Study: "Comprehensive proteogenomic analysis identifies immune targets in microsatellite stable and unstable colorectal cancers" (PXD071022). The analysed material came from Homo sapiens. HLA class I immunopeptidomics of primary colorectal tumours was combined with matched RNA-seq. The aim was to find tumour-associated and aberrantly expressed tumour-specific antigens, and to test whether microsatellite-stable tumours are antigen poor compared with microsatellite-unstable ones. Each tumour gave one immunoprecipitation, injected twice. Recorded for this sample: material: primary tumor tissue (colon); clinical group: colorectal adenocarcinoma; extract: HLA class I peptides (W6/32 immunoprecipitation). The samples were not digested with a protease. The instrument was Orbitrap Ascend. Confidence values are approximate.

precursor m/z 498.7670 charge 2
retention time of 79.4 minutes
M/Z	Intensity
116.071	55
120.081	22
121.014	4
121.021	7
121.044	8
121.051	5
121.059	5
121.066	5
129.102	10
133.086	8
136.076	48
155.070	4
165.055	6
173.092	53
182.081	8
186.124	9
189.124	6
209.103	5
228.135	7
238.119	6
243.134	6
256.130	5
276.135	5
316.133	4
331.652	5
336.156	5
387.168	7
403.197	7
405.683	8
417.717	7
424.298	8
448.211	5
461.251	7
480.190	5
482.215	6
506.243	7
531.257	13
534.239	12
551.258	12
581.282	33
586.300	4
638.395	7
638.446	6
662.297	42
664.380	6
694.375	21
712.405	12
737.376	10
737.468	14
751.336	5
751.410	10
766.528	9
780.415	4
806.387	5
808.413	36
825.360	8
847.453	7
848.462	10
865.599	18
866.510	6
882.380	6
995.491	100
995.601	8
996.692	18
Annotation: y(2) +VA = 189.124; b(2) +HA = 209.103; b(4) +SW = 482.215; b(5) +V = 581.282; b(6) +L = 694.375; b(7) +N = 808.413; a(7) = 780.415
Suggested sequence: HASWVLNVA - 0.90
Mods: none
Elemental formula: C46H69N13O12
Theoretical neutral mass: 995.5189 Da
Precursor mass error: +0.6 ppm
Backbone bonds with an ion: 5 of 8
From protein: Superkiller complex protein 8 (SKIC8, Q9GZS3)
Residues: 231-239
Organism: Homo sapiens
Order not fixed by the main ion series: H1-A2, S3-W4, V8-A9